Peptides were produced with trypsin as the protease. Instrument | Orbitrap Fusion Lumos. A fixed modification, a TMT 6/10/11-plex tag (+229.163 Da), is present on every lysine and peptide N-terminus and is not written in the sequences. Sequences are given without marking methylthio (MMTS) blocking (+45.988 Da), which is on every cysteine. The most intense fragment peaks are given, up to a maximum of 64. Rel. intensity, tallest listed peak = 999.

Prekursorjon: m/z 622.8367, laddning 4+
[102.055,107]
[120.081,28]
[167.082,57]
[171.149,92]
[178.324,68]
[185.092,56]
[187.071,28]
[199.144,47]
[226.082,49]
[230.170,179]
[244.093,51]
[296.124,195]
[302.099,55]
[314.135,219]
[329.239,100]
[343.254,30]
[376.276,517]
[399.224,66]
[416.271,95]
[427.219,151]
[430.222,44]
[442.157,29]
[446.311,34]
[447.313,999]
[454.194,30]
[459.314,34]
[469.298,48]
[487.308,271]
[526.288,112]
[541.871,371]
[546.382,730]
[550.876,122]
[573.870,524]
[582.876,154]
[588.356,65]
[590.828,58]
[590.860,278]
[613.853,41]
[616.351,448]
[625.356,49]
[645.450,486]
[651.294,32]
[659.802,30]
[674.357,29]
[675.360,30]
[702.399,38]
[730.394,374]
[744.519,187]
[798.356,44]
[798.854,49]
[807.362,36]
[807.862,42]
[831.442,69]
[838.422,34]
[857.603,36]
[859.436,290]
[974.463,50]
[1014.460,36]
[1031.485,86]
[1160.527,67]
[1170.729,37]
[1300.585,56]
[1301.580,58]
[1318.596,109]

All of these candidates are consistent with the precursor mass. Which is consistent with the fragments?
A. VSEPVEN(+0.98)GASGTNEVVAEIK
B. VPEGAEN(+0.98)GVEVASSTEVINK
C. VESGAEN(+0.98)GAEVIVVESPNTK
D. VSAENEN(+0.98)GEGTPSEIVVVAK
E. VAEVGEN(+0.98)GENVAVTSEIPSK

D. The counts of b and y ions that match are 4 for A, 2 for B, 3 for C, 17 for D and 2 for E.

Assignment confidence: firm, 99%
Peaks accounted for: {"102.055": "imm E", "167.082": "internal PS-H2O", "171.149": "internal VV-CO", "185.092": "internal PS", "187.071": "internal GE", "199.144": "internal VV", "226.082": "internal EN-H2O", "230.170": "tag ion", "244.093": "internal EN", "296.124": "internal PSE-H2O", "302.099": "internal EN(+0.98)G", "314.135": "internal PSE", "329.239": "b1", "376.276": "y1", "416.271": "b2", "427.219": "internal PSEI", "447.313": "y2", "459.314": "a3", "469.298": "b3-H2O", "487.308": "b3", "526.288": "internal PSEIV", "546.382": "y3", "588.356": "a4", "616.351": "b4", "625.356": "internal PSEIVV", "645.450": "y4", "702.399": "a5", "730.394": "b5", "744.519": "y5", "831.442": "a6", "857.603": "y6", "859.436": "b6", "974.463": "b7", "1014.460": "b8-NH3", "1031.485": "b8", "1160.527": "b9", "1170.729": "y9", "1300.585": "b11-H2O", "1301.580": "b11-NH3", "1318.596": "b11"}